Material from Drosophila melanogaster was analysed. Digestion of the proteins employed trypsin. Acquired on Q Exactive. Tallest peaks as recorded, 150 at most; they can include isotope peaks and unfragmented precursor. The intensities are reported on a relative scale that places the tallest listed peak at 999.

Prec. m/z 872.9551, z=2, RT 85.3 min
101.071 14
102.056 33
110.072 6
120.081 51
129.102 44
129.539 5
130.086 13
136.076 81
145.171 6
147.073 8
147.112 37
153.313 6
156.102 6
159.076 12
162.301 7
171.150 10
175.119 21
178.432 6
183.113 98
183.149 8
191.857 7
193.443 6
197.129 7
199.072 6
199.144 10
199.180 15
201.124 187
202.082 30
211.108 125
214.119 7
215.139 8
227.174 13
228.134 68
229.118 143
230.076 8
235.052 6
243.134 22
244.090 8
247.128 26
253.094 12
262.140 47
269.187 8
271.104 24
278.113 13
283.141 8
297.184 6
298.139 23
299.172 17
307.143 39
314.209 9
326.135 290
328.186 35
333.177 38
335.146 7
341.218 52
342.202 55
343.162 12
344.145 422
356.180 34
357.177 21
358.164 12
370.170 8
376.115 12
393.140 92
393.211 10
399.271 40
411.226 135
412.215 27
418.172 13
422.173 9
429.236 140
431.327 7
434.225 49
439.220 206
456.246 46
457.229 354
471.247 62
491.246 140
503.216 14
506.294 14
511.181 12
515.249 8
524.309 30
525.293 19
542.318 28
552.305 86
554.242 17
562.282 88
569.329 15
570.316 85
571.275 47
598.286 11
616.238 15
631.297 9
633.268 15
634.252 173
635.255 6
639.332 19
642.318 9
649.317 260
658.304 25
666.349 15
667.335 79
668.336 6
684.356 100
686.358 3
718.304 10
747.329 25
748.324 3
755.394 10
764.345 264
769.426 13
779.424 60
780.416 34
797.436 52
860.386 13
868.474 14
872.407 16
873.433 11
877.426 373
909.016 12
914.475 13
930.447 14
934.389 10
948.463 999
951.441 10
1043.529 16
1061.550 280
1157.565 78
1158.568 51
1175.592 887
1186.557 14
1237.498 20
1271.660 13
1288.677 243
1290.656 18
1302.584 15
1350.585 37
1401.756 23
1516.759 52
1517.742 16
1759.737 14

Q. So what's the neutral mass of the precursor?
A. Neutral mass = 2 × (m/z − 1.00728) = 1743.896 Da.

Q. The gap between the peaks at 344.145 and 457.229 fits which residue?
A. Measured gap 113.084 versus residue mass 113.084: a match to leucine or isoleucine (L/I).

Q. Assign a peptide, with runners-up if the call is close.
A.
- EVDLINIALDSAGTADK (99%)

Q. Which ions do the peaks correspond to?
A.
102.056 → a1
129.102 → y1-H2O
130.086 → y1-NH3
147.112 → y1
159.076 → int SA
199.180 → int LI-CO
201.124 → a2
211.108 → b2-H2O
227.174 → int LI
228.134 → int IN
229.118 → b2
262.140 → y2
299.172 → int NIA
326.135 → b3-H2O
328.186 → int VDL
333.177 → y3
341.218 → int LIN
342.202 → int DLI
344.145 → b3
429.236 → a4
434.225 → y4
439.220 → y9 2+
456.246 → int DLIN
457.229 → b4
491.246 → y5
542.318 → a5
552.305 → b5-H2O
562.282 → y6
570.316 → b5
631.297 → y7-H2O
649.317 → y7
666.349 → b6-H2O
667.335 → b6-NH3
668.336 → b6-NH3 isotope
684.356 → b6
764.345 → y8
779.424 → b7-H2O
780.416 → b7-NH3
797.436 → b7
868.474 → b8
877.426 → y9
930.447 → y10-H2O
948.463 → y10
1043.529 → y11-H2O
1061.550 → y11
1157.565 → y12-H2O
1158.568 → y12-H2O isotope
1175.592 → y12
1271.660 → y13-NH3
1288.677 → y13
1401.756 → y14

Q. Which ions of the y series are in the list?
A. y1, y2, y3, y4, y5, y6, y7, y8, y9, y10, y11, y12, y13 and y14.

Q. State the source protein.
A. Terribly reduced optic lobes, isoform BD (trol, A0ACD4DAU3), residues 1853 to 1869.